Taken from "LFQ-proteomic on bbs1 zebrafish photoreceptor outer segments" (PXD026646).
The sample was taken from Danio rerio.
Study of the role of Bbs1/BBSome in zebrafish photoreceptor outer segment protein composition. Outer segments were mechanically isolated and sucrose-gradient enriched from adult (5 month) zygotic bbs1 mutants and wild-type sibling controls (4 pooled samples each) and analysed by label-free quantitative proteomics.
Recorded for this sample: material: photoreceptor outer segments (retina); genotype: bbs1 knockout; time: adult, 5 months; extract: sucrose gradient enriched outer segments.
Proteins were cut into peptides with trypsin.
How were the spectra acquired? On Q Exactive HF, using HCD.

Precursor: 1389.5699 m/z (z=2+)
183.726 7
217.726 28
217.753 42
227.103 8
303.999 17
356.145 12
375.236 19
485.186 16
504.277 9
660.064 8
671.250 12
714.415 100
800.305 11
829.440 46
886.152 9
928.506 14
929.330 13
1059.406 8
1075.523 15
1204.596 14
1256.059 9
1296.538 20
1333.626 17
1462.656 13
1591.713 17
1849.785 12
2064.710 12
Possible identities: {"GEPEEEEEEEEEEEM[Oxidation]VDPLETVR": "almost certain, 99%"}
Modified residues: oxidation on M15 | Monoisotopic mass: 2777.1233 Da | Precursor error: +0.7 ppm | Bond coverage: 13 of 22 | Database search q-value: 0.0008 | Protein match: Cytochrome b-c1 complex subunit 6 (uqcrh, Q3B750) | Protein positions: 11-33 | Organism: Danio rerio | Observed mass: 2777.125 Da | Cleavage: one end was not made by the enzyme | Residues the ladder does not order: G1-E2, P3-E6, E14-M15, P18-L19, T21-R23
Peak labels:
- 227.103: int. EP
- 356.145: int. EPE
- 375.236: y3
- 485.186: int. EPEE
- 504.277: y4
- 671.250: b6
- 714.415: y6
- 800.305: b7
- 829.440: y7
- 928.506: y8
- 929.330: b8
- 1204.596: y10
- 1296.538: y21++
- 1333.626: y11
- 1462.656: y12
- 1591.713: y13
- 1849.785: y15
- 2064.710: b17